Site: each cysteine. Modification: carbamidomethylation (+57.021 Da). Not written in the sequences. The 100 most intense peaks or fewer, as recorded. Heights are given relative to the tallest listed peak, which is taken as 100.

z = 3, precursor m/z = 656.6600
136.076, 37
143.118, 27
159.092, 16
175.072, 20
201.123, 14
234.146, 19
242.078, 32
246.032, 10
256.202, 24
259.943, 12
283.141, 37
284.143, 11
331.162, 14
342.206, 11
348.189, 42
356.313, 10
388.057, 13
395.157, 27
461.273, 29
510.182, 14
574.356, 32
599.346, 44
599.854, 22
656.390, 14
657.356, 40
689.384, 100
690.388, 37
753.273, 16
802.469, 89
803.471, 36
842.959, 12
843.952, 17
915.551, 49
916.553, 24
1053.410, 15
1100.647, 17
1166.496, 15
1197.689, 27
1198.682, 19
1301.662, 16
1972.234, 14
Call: DSGYSSSSPGQLLDILNSK [confident, 99%]
Modified residues: none
Elemental formula: C83H134N22O33
Theoretical neutral mass: 1966.9484 Da
Precursor error: +5.0 ppm
Intensity explained: 72%
Bonds covered: 9 of 18
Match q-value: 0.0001
Taxon: Saccharomyces cerevisiae
Neutral mass: 1966.958 Da
Stretches of unproven order: D1-S5, P9-Q11, S18-K19
Fragment annotation:
- 136.076: immonium Y
- 175.072: a2
- 234.146: y2
- 242.078: b3-H2O
- 283.141: internal PGQ
- 284.143: internal PGQ iso1
- 331.162: y3-NH3
- 342.206: internal LLD
- 348.189: y3
- 395.157: internal SGYS
- 461.273: y4
- 510.182: b5
- 574.356: y5
- 599.346: y11++
- 689.384: y6
- 690.388: y6 iso1
- 753.273: b8-H2O
- 802.469: y7
- 803.471: y7 iso1
- 915.551: y8
- 916.553: y8 iso1
- 1053.410: b11
- 1166.496: b12
- 1197.689: y11

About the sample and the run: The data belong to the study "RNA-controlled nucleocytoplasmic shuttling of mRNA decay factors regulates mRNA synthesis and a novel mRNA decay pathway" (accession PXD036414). Sample from Saccharomyces cerevisiae. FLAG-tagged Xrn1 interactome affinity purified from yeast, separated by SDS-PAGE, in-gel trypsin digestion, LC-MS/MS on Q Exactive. Sample conditions: treatment: anti-FLAG pull-down (bait Xrn1-FLAG); extract: SDS-PAGE in-gel tryptic digest. The sample was digested using trypsin. Spectra from Q Exactive, fragmentation method HCD.